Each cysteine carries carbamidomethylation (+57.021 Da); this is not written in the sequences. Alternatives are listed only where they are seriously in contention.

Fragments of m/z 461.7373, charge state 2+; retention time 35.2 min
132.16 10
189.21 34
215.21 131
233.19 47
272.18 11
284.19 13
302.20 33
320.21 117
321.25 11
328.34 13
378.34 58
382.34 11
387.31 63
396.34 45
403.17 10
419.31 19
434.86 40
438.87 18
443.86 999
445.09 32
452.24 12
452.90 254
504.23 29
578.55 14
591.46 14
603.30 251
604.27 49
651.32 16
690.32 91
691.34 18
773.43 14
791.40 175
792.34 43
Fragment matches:
mz,ion
132.16,y1
233.19,y2
320.21,y3
504.23,b4
603.30,b5
690.32,b6
791.40,b7
396.34,b7++
215.21,y2-H2O
452.90,prec-H2O++
604.27,b5 iso1
691.34,b6 iso1
792.34,b7 iso1
Top hit: DRMTVSTL
Confidence: 0.99
Modifications: none
Monoisotopic mass: 921.4590 Da
Error: +1.2 ppm
Matched intensity: 47%
Cleavages seen: 4 of 7
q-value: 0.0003
Source protein: Protein AMBP (AMBP, P02760)
Residues: 61-68
Termini: one end was not made by the enzyme

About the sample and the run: The sample under study is from Homo sapiens. Conditions of this sample: method: Orbitrap Fusion Lumos, chymotrypsin digest, CID. Protease: chymotrypsin. Acquired with CID fragmentation. Fragment m/z values are accurate only to about 0.5.